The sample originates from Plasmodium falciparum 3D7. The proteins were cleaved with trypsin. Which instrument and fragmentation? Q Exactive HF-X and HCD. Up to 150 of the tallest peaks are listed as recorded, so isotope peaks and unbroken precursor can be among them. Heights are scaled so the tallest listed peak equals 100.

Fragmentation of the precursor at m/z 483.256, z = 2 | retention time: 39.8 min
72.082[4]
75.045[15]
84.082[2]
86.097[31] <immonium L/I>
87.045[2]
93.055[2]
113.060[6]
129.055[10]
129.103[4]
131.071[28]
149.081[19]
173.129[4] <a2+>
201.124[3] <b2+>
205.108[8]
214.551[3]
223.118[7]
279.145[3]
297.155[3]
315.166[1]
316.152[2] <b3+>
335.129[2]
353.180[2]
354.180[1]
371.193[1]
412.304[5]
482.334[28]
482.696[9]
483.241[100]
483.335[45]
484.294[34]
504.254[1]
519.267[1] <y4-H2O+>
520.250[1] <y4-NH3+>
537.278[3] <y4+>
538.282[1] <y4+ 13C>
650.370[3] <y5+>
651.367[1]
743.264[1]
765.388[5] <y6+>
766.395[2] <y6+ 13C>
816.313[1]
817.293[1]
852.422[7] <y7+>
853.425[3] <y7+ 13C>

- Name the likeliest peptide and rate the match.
  ISDIQFSR 95%

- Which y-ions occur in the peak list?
  y4, y5, y6 and y7.

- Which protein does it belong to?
  asparagine synthase (glutamine-hydrolyzing) (PF3D7_0309500, O77330), residues 511 to 518.